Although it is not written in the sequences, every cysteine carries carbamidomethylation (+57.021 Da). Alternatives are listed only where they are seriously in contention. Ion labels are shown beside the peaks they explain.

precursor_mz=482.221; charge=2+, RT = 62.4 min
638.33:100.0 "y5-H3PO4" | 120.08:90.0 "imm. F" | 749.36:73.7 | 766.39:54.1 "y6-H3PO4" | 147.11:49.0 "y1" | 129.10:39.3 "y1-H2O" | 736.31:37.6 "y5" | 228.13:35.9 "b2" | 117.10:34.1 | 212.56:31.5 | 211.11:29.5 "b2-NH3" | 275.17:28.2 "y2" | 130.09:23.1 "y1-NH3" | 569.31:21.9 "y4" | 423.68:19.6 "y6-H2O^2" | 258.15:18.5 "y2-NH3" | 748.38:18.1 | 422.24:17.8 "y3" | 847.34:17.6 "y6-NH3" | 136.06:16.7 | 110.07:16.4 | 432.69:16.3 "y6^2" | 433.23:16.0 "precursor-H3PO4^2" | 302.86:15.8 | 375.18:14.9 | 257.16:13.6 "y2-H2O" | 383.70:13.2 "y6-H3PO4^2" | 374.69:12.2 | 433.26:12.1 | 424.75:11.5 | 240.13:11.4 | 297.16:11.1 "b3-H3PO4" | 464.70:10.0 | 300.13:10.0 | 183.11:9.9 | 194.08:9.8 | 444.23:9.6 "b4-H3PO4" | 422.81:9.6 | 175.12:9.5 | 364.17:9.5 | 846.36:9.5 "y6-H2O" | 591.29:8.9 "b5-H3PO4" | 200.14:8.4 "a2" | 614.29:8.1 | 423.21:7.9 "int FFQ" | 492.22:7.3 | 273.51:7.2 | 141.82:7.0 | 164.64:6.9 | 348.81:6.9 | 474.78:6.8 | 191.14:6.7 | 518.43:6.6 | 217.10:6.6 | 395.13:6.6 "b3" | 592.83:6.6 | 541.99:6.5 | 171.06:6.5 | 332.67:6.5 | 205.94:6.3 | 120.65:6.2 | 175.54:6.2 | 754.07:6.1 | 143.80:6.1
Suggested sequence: VQS(ph)FFQK (very strong)
Modifications: phosphorylation on S3; Calculated monoisotopic mass: 962.4263 Da; Matched intensity: 60%; Bond coverage: 6 of 6; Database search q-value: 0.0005; Protein match: Phosphatidylinositol 4-phosphate 3-kinase C2 domain-containing subunit alpha (PIK3C2A, O00443); Location: 1082-1088; Organism: Homo sapiens; Neutral mass: 962.427 Da; Order not fixed by the main ion series: none

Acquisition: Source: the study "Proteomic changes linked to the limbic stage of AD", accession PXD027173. In terms of species, the sample is from Homo sapiens. Experimental condition: material: brain tissue, entorhinal cortex; clinical group: Alzheimer's disease (Braak stage III-IV); extract: Fe(III)-IMAC phosphopeptide enrichment. Proteolytic enzyme: trypsin. Data were collected with HCD fragmentation on Q Exactive HF.